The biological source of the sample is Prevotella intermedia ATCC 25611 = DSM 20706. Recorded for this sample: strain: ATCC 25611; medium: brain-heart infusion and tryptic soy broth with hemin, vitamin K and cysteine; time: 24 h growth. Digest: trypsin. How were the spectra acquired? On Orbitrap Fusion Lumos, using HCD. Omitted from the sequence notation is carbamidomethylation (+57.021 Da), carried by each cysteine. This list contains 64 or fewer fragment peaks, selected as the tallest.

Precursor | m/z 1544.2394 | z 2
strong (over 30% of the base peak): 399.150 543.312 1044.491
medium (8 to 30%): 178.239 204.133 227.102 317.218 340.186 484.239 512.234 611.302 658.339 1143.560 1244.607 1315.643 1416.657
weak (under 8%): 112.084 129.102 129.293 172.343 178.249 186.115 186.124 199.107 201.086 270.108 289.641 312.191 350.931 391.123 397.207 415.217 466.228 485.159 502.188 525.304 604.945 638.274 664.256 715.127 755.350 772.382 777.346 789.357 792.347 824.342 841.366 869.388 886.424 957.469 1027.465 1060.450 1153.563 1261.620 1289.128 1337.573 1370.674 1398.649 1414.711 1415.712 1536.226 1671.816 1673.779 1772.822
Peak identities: 129.102 = y1-H2O; 186.124 = y2-H2O; 199.107 = internal PE-CO; 201.086 = internal AE; 204.133 = y2; 227.102 = internal PE; 270.108 = b3; 317.218 = y3; 340.186 = internal PEI; 397.207 = internal PEIG; 399.150 = b4; 484.239 = a5; 512.234 = b5; 525.304 = y5-H2O; 543.312 = y5; 611.302 = b6; 658.339 = y6; 755.350 = y7-NH3; 772.382 = y7; 886.424 = y8; 957.469 = y9; 1027.465 = y10-NH3; 1044.491 = y10; 1060.450 = b10; 1143.560 = y11; 1244.607 = y12; 1315.643 = y13; 1398.649 = b13-H2O; 1414.711 = y14; 1415.712 = y14 isotope; 1416.657 = b13; 1671.816 = y16; 1772.822 = b16
Possible identities:
#1 [Glu->pyro-Glu]-ESAEIVGDNYDKIEQVATVSANNDPEIGK: moderate